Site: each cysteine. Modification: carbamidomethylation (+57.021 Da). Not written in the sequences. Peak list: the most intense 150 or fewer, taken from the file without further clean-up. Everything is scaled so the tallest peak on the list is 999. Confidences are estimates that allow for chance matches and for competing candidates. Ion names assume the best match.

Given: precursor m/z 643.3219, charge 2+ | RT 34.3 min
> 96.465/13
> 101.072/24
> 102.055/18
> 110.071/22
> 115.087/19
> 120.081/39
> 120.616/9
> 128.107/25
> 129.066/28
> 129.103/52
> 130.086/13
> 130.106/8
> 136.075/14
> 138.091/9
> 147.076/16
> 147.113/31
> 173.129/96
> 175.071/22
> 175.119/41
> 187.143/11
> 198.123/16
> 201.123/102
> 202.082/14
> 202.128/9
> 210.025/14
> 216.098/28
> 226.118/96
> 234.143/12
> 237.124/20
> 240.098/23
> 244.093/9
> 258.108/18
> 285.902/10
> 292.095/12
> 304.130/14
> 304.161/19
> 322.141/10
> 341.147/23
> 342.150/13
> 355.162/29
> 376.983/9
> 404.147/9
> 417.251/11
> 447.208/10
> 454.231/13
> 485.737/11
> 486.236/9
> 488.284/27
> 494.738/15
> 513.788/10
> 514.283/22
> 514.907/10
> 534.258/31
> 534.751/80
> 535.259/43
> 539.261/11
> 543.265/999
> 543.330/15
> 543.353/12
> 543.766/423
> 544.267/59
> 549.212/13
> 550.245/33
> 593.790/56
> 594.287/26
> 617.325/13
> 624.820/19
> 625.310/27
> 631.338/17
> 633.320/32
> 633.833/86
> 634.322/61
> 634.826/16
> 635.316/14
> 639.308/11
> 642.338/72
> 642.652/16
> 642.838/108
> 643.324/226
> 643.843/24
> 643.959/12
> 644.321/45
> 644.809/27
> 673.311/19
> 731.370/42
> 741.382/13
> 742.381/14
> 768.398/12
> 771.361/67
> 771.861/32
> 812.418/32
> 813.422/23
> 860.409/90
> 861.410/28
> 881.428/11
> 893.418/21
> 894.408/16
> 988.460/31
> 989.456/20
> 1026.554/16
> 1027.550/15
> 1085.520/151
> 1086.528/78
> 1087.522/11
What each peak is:
y1 +R: 175.119
y2 +E: 304.161
y3 +I: 417.251
y4 +A: 488.284
y5 +E: 617.325
y6 +N: 731.370
y7 +E: 860.409
y8 +Q: 988.460
y8++: 494.738
y9 +P: 1085.520
y9++: 543.265
y10++ +T: 593.790
b2 +VT: 201.123
y8-H2O++: 485.737
y9-H2O++: 534.258
y9-NH3++: 534.751
a2: 173.129
prec-H2O++: 634.322
prec++: 643.324
int(PQ-CO): 198.123
int(EN-CO): 216.098
int(PQ): 226.118
int(QE-H2O): 240.098
int(EN): 244.093
int(QE): 258.108
int(PQE): 355.162
imm Q: 101.072
imm E: 102.055
b2 isotope: 202.128
y8-H2O++ isotope: 486.236
y9++ isotope: 543.766
y9++ 2nd isotope: 544.267
y10++ isotope: 594.287
prec-H2O++ isotope: 634.826
y7 isotope: 861.410
y8 isotope: 989.456
y9 isotope: 1086.528
y9 2nd isotope: 1087.522
Top candidate: VTPQENEAIER [0.99]
Chemical formula: C53H88N16O21; Theoretical neutral mass: 1284.6310 Da; From protein: Large ribosomal subunit protein mL50 (WBGene00114843, A0A2A6CJD1); Residues: 288-298; Neutral mass: 1284.629 Da; Stretches of unproven order: none

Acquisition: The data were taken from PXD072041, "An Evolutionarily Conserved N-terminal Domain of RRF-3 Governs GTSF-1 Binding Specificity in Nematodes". The study covers Caenorhabditis briggsae and Pristionchus pacificus. The study tests whether the nematode GTSF-1 binds the RNA-dependent RNA polymerase RRF-3, rather than PIWI, across nematode species, and maps the binding domain. Immunoprecipitation with mass spectrometry of GTSF-1 from gravid adult lysates of C. briggsae and P. pacificus was compared with rabbit IgG control pull-downs or gtsf-1 deletion animals, with 4 biological replicates. Conditions of this sample: material: whole animals (gravid adults); genotype: wild type; treatment: IgG control (rabbit IgG); time: adult; extract: immunoprecipitation. The peptides come from proteins digested with trypsin. Instrument used: Q Exactive Plus. Fragmentation used: HCD.